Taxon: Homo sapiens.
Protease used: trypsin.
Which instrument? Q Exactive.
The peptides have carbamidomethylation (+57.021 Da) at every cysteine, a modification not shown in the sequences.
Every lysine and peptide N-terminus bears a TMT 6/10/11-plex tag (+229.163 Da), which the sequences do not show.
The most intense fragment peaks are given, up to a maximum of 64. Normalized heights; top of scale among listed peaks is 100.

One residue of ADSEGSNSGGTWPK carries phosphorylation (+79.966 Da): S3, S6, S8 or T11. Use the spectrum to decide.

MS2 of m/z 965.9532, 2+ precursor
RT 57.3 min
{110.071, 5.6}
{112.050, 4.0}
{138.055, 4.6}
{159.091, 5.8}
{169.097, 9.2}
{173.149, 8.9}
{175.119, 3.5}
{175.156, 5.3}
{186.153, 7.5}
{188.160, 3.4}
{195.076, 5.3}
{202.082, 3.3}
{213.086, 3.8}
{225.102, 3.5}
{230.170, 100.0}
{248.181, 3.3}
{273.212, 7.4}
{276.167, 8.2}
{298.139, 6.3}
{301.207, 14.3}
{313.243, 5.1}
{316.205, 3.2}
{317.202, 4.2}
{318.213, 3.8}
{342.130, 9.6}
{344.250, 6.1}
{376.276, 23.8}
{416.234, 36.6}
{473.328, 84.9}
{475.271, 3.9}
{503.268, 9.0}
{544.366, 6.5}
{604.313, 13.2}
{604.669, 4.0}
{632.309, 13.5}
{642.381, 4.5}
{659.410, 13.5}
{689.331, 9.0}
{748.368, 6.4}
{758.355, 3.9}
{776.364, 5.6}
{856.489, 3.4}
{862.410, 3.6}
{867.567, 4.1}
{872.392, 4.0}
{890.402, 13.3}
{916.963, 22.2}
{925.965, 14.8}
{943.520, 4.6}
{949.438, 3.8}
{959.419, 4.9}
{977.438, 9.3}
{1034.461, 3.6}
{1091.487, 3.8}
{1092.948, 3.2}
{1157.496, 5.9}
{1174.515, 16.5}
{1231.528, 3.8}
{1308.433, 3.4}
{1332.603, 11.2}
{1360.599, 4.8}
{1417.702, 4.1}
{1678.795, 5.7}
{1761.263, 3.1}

Result: site T11, ADSEGSNSGGT[Phospho]WPK. The ions b8 at 977.438, b9 at 1034.461 and b10 at 1091.487 fit T11 and not S8. Checked against b6 at 776.364, b7 at 890.402 and b8 at 977.438: T11 fits, no fit for S6. The fragment evidence, b4 at 632.309, b7 at 890.402 and b8 at 977.438, agrees with T11 but not with S3.

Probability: 99%
Matched peaks: 376.276: y1 | 473.328: y2 | 659.410: y3 | 301.207: b1 | 416.234: b2 | 503.268: b3 | 632.309: b4 | 689.331: b5 | 776.364: b6 | 890.402: b7 | 977.438: b8 | 1034.461: b9 | 1091.487: b10 | 642.381: y3-NH3 | 856.489: y6-H3PO4 | 943.520: y7-H3PO4 | 1417.702: y12-H3PO4 | 758.355: b6-H2O | 872.392: b7-H2O | 959.419: b8-H2O | 1174.515: b11-H3PO4 | 1360.599: b12-H3PO4 | 273.212: a1 | 475.271: a3 | 604.313: a4 | 748.368: a6 | 862.410: a7 | 949.438: a8 | 916.963: precursor-H3PO4 2+ | 202.082: int. SN | 159.091: imm(W) | 230.170: whole tag